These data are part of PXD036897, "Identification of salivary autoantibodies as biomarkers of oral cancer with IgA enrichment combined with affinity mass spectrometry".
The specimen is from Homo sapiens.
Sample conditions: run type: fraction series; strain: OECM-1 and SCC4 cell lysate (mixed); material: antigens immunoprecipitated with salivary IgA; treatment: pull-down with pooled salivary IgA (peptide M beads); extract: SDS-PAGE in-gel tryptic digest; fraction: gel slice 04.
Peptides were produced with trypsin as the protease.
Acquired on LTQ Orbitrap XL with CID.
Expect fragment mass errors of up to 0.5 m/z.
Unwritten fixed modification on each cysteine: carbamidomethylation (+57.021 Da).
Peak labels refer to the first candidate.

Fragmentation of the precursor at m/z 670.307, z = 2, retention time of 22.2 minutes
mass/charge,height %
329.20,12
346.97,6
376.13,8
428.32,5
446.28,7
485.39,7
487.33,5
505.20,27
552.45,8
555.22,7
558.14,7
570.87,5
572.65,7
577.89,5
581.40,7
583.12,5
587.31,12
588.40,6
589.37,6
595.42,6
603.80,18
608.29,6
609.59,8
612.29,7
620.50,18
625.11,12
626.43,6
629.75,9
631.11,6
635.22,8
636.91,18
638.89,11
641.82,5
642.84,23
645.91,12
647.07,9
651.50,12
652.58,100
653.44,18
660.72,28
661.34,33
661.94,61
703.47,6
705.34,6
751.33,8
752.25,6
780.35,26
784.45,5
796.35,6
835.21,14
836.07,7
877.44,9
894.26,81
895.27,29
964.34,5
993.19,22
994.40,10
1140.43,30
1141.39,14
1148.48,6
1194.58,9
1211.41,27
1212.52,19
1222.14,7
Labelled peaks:
| m/z | ion |
|---|---|
| 376.13 | y3 +NSR |
| 505.20 | y4 +E |
| 780.35 | y6 +CD |
| 894.26 | y7 +N |
| 993.19 | y8 +V |
| 1140.43 | y9 +F |
| 570.87 | y9 2+ |
| 1211.41 | y10 +A |
| 346.97 | b3 +KAF |
| 446.28 | b4 +V |
| 835.21 | b7 +NCD |
| 964.34 | b8 +E |
| 329.20 | b3-H2O |
| 428.32 | b4-H2O |
| 1148.48 | b10-NH3 |
| 661.34 | precursor-H2O 2+ |
| 836.07 | b7 iso1 |
| 895.27 | y7 iso1 |
| 1141.39 | y9 iso1 |
| 1212.52 | y10 iso1 |
Proposed peptides:
1. KAFVNCDENSR	99%
Elemental formula: C54H86N18O20S
Calculated monoisotopic mass: 1338.5986 Da
Intensity explained: 41%
Bonds covered: 7 of 10
Protein match: Polymeric immunoglobulin receptor (PIGR, P01833)
Organism: Homo sapiens
Observed mass: 1338.599 Da
Order not fixed by the main ion series: C6-D7, N9-R11